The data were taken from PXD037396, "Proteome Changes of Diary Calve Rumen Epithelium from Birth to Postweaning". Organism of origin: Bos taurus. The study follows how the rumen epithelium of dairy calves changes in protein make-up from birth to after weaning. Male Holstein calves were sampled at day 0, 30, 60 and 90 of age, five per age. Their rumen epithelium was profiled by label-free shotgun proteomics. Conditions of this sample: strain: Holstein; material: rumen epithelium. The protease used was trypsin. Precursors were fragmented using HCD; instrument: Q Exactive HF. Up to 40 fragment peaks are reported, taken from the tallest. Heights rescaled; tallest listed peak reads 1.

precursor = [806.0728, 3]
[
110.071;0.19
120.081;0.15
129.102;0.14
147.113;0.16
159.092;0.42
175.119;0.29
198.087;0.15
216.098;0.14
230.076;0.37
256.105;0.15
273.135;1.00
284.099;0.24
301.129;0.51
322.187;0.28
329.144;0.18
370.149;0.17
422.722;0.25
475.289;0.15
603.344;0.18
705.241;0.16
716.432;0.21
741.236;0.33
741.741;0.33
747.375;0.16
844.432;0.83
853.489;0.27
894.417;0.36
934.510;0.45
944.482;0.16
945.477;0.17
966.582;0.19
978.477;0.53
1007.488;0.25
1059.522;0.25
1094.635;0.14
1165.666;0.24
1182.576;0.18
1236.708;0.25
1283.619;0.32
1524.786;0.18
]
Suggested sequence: NWSAAGSAFC(cam)QAAQLHLQLQSK
Posterior probability: 90%
Competing matches: none
Mass error: +8.8 ppm | Bonds covered: 11 of 21 | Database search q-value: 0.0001 | Organism: Bos taurus | Neutral mass: 2415.197 Da
Assignments: 273.135 (a2), 301.129 (b2), 159.092 (imm. W), 853.489 (y7), 1236.708 (y11), 1165.666 (y10), 284.099 (b2-NH3), 716.432 (y6), 966.582 (y8), 110.071 (imm. H), 1524.786 (y13), 603.344 (y5), 370.149 (b3-H2O), 147.113 (y1), 198.087 (int. QS-H2O), 475.289 (y4), 120.081 (imm. F), 1094.635 (y9), 216.098 (int. QS), 129.102 (y1-H2O)